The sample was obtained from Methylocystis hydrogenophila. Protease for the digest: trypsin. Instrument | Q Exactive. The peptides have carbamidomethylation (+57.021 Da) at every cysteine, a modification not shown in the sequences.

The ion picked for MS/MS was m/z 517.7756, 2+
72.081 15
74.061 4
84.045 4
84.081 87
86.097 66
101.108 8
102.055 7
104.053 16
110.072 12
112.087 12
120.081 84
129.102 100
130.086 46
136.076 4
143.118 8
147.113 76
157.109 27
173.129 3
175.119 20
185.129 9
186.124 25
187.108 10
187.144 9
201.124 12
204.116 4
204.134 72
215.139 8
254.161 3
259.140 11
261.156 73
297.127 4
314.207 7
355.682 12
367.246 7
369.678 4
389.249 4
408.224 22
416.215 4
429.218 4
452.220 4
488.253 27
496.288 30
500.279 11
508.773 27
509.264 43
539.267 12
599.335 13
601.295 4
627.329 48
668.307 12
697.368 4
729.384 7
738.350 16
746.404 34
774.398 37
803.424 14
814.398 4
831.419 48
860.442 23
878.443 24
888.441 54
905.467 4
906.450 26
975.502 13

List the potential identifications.
RPIEMFGGK
ID confidence: near certain, 99%
Alternative assignments: none in contention

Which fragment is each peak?
84.045 immonium E-H2O | 84.081 immonium K-NH3 | 86.097 immonium L/I | 101.108 immonium K | 102.055 immonium E | 104.053 immonium M | 112.087 immonium R-NH3 | 120.081 immonium F | 129.102 y1-H2O | 130.086 y1-NH3 | 147.113 y1 | 186.124 y2-H2O | 187.108 y2-NH3 | 204.134 y2 | 254.161 b2 | 261.156 y3 | 367.246 b3 | 408.224 y4 | 416.215 b7^2+ | 496.288 b4 | 508.773 p-H2O^2+ | 509.264 p-NH3^2+ | 539.267 y5 | 599.335 a5 | 627.329 b5 | 668.307 y6 | 746.404 a6 | 774.398 b6 | 803.424 a7 | 814.398 b7-NH3 | 831.419 b7 | 860.442 y8-H2O | 878.443 y8 | 888.441 b8

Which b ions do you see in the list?
b2, b3, b4, b5, b6, b7 and b8.